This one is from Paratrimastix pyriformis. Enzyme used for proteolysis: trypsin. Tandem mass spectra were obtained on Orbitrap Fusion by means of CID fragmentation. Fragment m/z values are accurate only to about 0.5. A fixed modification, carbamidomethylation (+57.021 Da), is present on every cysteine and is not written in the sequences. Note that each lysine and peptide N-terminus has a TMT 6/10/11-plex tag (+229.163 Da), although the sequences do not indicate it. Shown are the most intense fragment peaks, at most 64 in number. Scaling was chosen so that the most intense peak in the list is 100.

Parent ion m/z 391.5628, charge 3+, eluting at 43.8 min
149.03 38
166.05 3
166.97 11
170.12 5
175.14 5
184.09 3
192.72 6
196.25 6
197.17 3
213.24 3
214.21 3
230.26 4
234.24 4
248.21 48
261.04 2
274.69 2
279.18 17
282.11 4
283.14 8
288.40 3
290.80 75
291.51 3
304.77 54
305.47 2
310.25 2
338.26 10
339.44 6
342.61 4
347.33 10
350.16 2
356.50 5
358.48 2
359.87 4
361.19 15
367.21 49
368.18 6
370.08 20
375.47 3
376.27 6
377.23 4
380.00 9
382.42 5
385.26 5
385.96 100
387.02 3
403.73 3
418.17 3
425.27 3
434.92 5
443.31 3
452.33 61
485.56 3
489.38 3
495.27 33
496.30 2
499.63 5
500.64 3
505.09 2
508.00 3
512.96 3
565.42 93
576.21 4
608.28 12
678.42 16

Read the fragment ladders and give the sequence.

In neutral form, the 3+ precursor at m/z 391.5628 has a mass of 1171.667 Da.

Here is the y series, read from the C-terminus and starting from water plus a proton (19.018):
y1 175.14: +156.12 = R
y2 338.26: +163.12 = Y
y3 452.33: +114.07 = N
y4 565.42: +113.09 = L/I
y5 678.42: +113.00 = L/I
Final y -> MH+: 494.25 = tentatively H + Q, after taking off the terminal +229.16, order unknown

The b series goes from the N-terminus, and its starting value is a proton (1.007):
b1 367.21: +366.20 = H with the terminal +229.16
b2 495.27: +128.06 = Q
b3 608.28: +113.01 = L/I

With a calculated mass of 1171.666 Da, HQIINYR is the matched peptide. The steps do not tell L from I, so the letters chosen there are not shown by the ladders.

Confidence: almost certain
Peak annotations: 175.14 y1+, 248.21 b2++, 283.14 y4++, 304.77 b3++, 338.26 y2+, 361.19 b4++, 367.21 b1+, 368.18 b1+ 13C, 385.96 precursor-H2O+++, 452.33 y3+, 495.27 b2+, 496.30 b2+ 13C, 565.42 y4+, 608.28 b3+, 678.42 y5+